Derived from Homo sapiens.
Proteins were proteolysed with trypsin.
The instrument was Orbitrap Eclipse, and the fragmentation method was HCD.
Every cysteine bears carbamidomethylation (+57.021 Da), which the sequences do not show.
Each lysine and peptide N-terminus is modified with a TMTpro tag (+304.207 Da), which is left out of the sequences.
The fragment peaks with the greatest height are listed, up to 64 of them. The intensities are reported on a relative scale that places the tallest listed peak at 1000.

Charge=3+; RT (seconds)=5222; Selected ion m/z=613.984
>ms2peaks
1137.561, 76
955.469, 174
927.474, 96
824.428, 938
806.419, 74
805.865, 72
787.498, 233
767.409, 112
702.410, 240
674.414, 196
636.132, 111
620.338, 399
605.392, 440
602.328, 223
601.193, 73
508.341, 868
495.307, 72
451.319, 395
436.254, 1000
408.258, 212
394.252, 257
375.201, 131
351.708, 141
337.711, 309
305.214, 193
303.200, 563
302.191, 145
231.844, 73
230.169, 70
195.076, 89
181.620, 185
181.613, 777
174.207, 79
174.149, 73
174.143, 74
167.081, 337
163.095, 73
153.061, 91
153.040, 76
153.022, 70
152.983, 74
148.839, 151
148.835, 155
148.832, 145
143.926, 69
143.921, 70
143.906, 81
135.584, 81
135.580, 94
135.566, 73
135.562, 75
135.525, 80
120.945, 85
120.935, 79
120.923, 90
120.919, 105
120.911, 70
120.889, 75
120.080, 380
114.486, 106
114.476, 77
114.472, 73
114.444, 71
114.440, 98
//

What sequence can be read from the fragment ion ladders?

The uncharged mass of the precursor at m/z 613.984 (3+) is 1838.930 Da.

Reading from the C-terminal end, the y series starts at water plus a proton (19.018):
y1 451.319: +432.301 = K(+304.21)
y2 508.341: +57.022 = G
y3 605.392: +97.051 = P
From the last y ion to the whole peptide (MH+): 1234.55 = a gap, not read here

From the N-terminus, the b series, with one proton (1.007) as its origin:
b1 436.254: +435.247 = M with the terminal +304.21
b3 620.338: +184.084 = a gap that could be P + S
b4 767.409: +147.071 = F
b5 824.428: +57.019 = G
b6 955.469: +131.041 = M

Between the cleavages of b 955.469 and y 605.392, by the precursor mass: 280.08 = a gap, not read here

That gives M[184.084]FGM[280.08]PGK; these steps do not settle the rest.

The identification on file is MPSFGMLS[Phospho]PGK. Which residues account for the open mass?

184.084 = PS (calculated 184.085)
280.08 = LS[Phospho] (calculated 280.082)
Total: 1838.932 Da calculated, 1838.930 Da from the precursor.

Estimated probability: 99%
Fragment annotation: 120.080 = F immonium, 303.200 = y3^2, 305.214 = tag ion, 337.711 = y4-H3PO4^2, 394.252 = y5-H3PO4^2, 408.258 = a1, 436.254 = b1, 451.319 = y1, 508.341 = y2, 602.328 = b3-H2O, 605.392 = y3, 620.338 = b3, 674.414 = y4-H3PO4, 767.409 = b4, 787.498 = y5-H3PO4, 806.419 = b5-H2O, 824.428 = b5, 927.474 = a6, 955.469 = b6